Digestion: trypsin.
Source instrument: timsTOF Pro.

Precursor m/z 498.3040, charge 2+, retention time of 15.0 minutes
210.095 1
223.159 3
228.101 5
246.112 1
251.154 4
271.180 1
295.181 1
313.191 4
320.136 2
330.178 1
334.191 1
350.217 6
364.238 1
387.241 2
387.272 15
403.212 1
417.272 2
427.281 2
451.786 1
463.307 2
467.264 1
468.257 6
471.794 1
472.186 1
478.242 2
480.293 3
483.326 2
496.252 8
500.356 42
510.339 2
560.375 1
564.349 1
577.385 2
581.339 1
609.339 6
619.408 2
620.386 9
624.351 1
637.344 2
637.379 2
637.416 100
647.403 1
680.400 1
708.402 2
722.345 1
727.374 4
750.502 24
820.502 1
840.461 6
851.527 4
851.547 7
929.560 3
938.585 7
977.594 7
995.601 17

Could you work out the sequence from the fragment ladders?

From precursor m/z 498.3040 and charge 2+, the neutral mass comes to 994.593 Da.

Stepping through the y ions from the C-terminus, beginning from water plus a proton (19.018):
y 387.272: +368.254 = a stretch that the mass alone does not identify
y 500.356: +113.084 = L/I
y 637.416: +137.060 = H
y 750.502: +113.086 = L/I
y 851.547: +101.045 = T
y 938.585: +87.038 = S
Between the last y ion and the whole peptide (MH+): 57.02 = G

b-ion series, N-terminus onward, starting at 1.007 (a proton):
b 246.112: +245.105 = a stretch that the mass alone does not identify
b 496.252: +250.140 = possibly H + L/I (order not shown)
b 609.339: +113.087 = L/I
b 708.402: +99.063 = V
(MH+ - H2O) less the final b ion: 269.19 = possibly L/I + R (order not shown)

These singly charged ions give only part of the sequence: GSTLHLV{269.19}. L = Leu or Ile.

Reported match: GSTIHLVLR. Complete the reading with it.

269.19 = LR (calculated 269.185)
Whole peptide: calculated 994.592 Da, measured 994.593.

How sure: confident
Ion assignments: 228.101 (b3-H2O), 246.112 (b3), 271.180 (y2-NH3), 350.217 (internal-HLV), 387.272 (y3), 417.272 (y7-H2O^2), 463.307 (internal-IHLV), 468.257 (a5), 478.242 (b5-H2O), 483.326 (y4-NH3), 496.252 (b5), 500.356 (y4), 581.339 (a6), 609.339 (b6), 620.386 (y5-NH3), 637.416 (y5), 708.402 (b7), 750.502 (y6), 851.547 (y7), 938.585 (y8), 995.601 (precursor)